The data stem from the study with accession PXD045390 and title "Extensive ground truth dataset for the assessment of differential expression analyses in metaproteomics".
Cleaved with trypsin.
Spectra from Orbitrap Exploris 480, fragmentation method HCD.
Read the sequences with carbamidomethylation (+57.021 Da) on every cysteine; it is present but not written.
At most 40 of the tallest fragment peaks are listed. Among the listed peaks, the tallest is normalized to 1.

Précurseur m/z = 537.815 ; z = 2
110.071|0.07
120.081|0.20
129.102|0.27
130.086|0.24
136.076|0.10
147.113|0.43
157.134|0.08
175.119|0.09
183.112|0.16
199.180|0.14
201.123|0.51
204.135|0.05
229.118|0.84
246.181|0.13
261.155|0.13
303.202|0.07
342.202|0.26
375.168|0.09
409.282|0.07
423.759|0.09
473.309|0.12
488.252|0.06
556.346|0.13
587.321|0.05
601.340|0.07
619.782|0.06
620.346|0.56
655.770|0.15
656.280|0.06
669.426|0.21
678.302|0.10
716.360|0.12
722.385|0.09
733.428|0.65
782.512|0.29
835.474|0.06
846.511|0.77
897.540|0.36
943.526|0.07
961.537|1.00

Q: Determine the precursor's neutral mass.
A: The value is 1073.615 Da, the product of (m/z − 1.00728) and 2.

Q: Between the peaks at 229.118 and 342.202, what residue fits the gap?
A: The spacing of 113.084 matches leucine or isoleucine (L/I), whose residue mass is 113.084.

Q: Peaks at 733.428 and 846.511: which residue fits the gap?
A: A residue mass of 113.084, that of leucine or isoleucine (L/I), matches the observed gap of 113.083.

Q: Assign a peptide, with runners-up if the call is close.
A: {"IDLLM(ox)NLVK": "99%"}

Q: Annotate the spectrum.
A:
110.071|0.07 unassigned
120.081|0.20 unassigned
129.102|0.27 y1-H2O
130.086|0.24 y1-NH3
136.076|0.10 unassigned
147.113|0.43 y1
157.134|0.08 unassigned
175.119|0.09 unassigned
183.112|0.16 unassigned
199.180|0.14 unassigned
201.123|0.51 a2
204.135|0.05 unassigned
229.118|0.84 b2
246.181|0.13 y2
261.155|0.13 unassigned
303.202|0.07 unassigned
342.202|0.26 b3
375.168|0.09 internal LM(ox)N
409.282|0.07 unassigned
423.759|0.09 y7++
473.309|0.12 y4
488.252|0.06 internal LLM(ox)N
556.346|0.13 y5-CH4SO
587.321|0.05 unassigned
601.340|0.07 unassigned
619.782|0.06 unassigned
620.346|0.56 y5
655.770|0.15 unassigned
656.280|0.06 unassigned
669.426|0.21 y6-CH4SO
678.302|0.10 unassigned
716.360|0.12 b6
722.385|0.09 unassigned
733.428|0.65 y6
782.512|0.29 y7-CH4SO
835.474|0.06 unassigned
846.511|0.77 y7
897.540|0.36 y8-CH4SO
943.526|0.07 y8-H2O
961.537|1.00 y8